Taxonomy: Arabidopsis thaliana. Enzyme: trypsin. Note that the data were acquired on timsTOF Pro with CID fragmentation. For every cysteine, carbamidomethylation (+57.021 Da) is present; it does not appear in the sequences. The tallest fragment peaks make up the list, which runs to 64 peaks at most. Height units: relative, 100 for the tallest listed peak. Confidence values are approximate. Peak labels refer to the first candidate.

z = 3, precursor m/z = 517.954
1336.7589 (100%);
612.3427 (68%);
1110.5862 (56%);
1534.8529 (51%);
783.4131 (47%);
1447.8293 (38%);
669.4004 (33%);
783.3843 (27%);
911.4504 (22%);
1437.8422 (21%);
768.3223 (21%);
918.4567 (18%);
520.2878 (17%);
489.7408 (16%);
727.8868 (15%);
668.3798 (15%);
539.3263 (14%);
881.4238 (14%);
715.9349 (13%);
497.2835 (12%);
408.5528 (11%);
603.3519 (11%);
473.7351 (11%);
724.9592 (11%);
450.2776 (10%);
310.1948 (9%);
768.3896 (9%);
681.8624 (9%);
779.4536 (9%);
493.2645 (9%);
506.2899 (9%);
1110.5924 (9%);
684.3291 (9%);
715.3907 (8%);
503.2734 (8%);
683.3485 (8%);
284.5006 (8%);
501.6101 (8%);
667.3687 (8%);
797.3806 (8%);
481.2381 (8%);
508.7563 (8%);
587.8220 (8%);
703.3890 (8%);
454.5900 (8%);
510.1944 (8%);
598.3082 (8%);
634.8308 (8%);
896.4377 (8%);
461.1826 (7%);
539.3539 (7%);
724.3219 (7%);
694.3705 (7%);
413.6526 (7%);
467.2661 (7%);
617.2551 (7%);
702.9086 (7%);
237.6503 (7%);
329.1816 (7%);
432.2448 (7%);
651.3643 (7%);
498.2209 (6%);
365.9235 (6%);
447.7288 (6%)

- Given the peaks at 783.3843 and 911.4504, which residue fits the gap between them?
  The spacing comes out at 128.0661. That corresponds to glutamine (Q), residue mass 128.0586.

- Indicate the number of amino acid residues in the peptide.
  13 amino acid residues.

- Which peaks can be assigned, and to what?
  y4 539.33, y6 783.38, y7 911.45, y8++ 520.29, y9 1110.59, y10++ 612.34, y11 1336.76, b3 329.18, b12-H2O++ 694.37

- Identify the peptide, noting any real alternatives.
  NTLLAKQDEYTKK
ID confidence: 99%
Alternative assignments: -

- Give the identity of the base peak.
  The annotation at m/z 1336.7589 is y11, which stands for the last 11 residues (LLAKQDEYTKK), charge 1+.

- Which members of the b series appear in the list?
  b3.